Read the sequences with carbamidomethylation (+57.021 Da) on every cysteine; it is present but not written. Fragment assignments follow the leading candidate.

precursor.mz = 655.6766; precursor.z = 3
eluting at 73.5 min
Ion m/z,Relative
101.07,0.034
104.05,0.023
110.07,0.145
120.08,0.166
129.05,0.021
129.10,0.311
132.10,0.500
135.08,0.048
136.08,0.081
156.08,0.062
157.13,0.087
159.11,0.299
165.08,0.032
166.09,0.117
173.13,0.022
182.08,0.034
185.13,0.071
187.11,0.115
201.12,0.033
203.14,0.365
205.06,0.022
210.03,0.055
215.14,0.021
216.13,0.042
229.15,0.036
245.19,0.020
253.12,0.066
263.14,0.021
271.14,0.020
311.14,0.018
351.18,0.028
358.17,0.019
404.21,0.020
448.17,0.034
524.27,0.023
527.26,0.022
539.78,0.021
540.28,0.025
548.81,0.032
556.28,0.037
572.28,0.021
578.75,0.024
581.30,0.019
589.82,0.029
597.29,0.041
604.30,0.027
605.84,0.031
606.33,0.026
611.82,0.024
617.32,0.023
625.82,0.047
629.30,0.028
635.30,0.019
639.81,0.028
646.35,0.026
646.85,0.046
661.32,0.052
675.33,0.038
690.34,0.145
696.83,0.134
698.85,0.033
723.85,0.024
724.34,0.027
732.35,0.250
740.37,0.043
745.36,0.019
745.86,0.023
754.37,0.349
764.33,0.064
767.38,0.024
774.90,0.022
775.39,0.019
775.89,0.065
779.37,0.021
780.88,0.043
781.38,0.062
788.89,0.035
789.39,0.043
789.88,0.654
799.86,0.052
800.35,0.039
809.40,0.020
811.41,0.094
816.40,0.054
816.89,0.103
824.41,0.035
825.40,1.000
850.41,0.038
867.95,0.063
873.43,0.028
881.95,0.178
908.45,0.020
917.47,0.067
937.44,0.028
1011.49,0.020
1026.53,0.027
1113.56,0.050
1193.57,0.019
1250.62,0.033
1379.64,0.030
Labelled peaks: 101.07 -> imm Q, 110.07 -> imm H, 132.10 -> y1+, 159.11 -> a2+, 185.13 -> y2-H2O+, 187.11 -> b2+, 203.14 -> y2+, 271.14 -> int. VNG, 358.17 -> b4+, 625.82 -> b12++, 690.34 -> b13++, 745.36 -> b14-H2O++, 745.86 -> b14-NH3++, 754.37 -> b14++, 780.88 -> b15-H2O++, 781.38 -> b15-NH3++, 789.88 -> b15++, 816.40 -> b16-H2O++, 816.89 -> b16-NH3++, 825.40 -> b16++, 873.43 -> b17-NH3++, 881.95 -> b17++, 917.47 -> b18++, 1026.53 -> b10+, 1113.56 -> b11+, 1250.62 -> b12+
ID: SVNGVDLRNASHEQAAIAL
Confidence: 99%
Close rivals: none
Chemical formula: C82H137N27O29 | Calculated mass: 1964.0076 Da | Mass error: +0.2 ppm | Intensity explained: 57% | Bonds covered: 11 of 18 | Protein: Disks large homolog 4 (DLG4, P78352) | Location: 361-379 | Protein's organism: Homo sapiens | Neutral mass: 1964.008 Da | Order not shown by the fragments: S1-V2, N3-G4, V5-A10

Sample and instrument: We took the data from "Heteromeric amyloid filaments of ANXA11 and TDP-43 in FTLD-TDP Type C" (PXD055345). Origin (species): Homo sapiens. The proteins had been digested by chymotrypsin. The instrument was Q Exactive Plus, and the fragmentation method was HCD.